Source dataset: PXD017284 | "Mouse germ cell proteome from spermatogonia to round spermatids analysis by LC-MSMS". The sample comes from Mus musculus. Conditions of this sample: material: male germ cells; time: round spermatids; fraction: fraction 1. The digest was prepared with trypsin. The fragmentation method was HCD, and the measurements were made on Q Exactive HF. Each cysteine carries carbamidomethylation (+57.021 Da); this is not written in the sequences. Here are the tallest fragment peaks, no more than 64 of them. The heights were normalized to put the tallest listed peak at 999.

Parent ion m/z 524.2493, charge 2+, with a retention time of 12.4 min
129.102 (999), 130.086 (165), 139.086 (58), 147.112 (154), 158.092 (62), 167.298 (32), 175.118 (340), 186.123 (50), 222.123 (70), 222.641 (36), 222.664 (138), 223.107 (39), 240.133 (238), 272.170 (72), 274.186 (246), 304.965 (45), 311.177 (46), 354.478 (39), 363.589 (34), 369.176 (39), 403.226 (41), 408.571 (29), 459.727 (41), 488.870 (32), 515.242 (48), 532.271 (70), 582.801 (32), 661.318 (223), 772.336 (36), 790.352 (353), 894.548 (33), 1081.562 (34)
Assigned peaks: 158.092 = y1-NH3 | 175.118 = y1 | 240.133 = b2-H2O | 274.186 = y2 | 369.176 = b3-H2O | 403.226 = y3 | 459.727 = y7(2+) | 515.242 = prec-H2O(2+) | 532.271 = y4 | 661.318 = y5 | 772.336 = y6-H2O | 790.352 = y6
Rank 1: EKEEEEVR [99%]
Mods: none
Chemical formula: C42H70N12O19
Theoretical neutral mass: 1046.4880 Da
Backbone bonds with an ion: 7 of 7
Protein match: DnaJ homolog subfamily C member 2 (Dnajc2, P54103)
Location: 325-332
Neutral mass: 1046.484 Da